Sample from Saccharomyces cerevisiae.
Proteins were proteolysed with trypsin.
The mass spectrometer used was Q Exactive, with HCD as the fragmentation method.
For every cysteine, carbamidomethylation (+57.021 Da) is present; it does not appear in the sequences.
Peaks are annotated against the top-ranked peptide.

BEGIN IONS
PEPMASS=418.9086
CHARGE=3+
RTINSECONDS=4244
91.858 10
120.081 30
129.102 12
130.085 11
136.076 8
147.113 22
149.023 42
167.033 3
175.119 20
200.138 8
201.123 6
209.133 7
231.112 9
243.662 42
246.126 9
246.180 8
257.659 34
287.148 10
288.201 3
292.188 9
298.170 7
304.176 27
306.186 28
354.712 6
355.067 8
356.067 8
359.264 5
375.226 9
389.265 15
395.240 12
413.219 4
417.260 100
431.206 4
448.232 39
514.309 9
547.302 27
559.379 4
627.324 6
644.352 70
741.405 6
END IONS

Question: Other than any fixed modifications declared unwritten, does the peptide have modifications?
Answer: No, nothing to report.

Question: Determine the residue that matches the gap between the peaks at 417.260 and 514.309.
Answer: Spacing 97.049 -> proline (P), residue mass 97.053.

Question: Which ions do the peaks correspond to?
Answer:
- b3+, 417.260
- y5+, 644.352
- y3+, 448.232
- b4++, 257.659
- imm. F, 120.081
- b5++, 306.186
- y4+, 547.302
- b2+, 304.176
- y1+, 175.119
- a3+, 389.265
- b7-H2O++, 395.240
- b2-NH3+, 287.148
- b4+, 514.309
- b3++, 209.133
- y6+, 741.405
- y5-NH3+, 627.324
- b6++, 354.712
- y3-NH3+, 431.206
- y2+, 288.201

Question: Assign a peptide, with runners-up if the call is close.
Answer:
  FRIPPPVCLR 99%

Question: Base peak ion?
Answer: The ion b3+ accounts for m/z 417.260: the first 3 residues (FRI), charge 1+.

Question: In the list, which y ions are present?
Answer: y1, y2, y3, y4, y5 and y6.

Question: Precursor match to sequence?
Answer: Error in ppm: -2.2 (calculated m/z 418.9095).